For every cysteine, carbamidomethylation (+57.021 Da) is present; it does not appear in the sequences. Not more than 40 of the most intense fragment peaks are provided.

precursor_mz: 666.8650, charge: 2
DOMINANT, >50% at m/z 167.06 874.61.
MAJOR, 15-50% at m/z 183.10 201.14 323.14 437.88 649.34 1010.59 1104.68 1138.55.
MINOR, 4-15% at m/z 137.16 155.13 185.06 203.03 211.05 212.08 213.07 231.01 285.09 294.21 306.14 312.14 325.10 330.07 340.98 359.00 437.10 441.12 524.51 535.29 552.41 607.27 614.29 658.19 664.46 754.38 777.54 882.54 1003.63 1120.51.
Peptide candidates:
  EVTEPLNLNPAK(+8) (prob. 99%)
Chemical formula: C52[13C]6H97N13[15N]2O20
Precursor mass error: -1.6 ppm
Share of listed intensity explained: 51%
Protein: N-acylneuraminate cytidylyltransferase (CMAS, Q8NFW8)
Position in protein: 189-200
Observed mass: 1331.715 Da
Residues the ladder does not order: E1-V2, N7-N9, P10-A11
Assignments: 874.61 = y8; 437.88 = y8^2; 323.14 = y3; 1010.59 = b9; 201.14 = a2; 1104.68 = y10; 664.46 = y6; 211.05 = b2-18; 658.19 = parent-18^2; 312.14 = b3-18; 777.54 = y7; 306.14 = y3-17; 1003.63 = y9; 441.12 = b4-18; 137.16 = y1-18; 155.13 = y1

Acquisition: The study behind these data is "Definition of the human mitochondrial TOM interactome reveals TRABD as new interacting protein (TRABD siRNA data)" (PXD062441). Organism(s): Homo sapiens. Sample conditions: strain: HEK293 Flp-In T-REx; material: whole cell lysate; medium: SILAC DMEM high glucose with 10% dialyzed FBS; time: 72 h after siRNA transfection; silac mix: TRABD siRNA versus non-targeting siRNA. The protein sample was treated with trypsin for digestion. The instrument in this experiment was Orbitrap Ascend; ions were fragmented by HCD. Expect fragment mass errors of up to 0.5 m/z.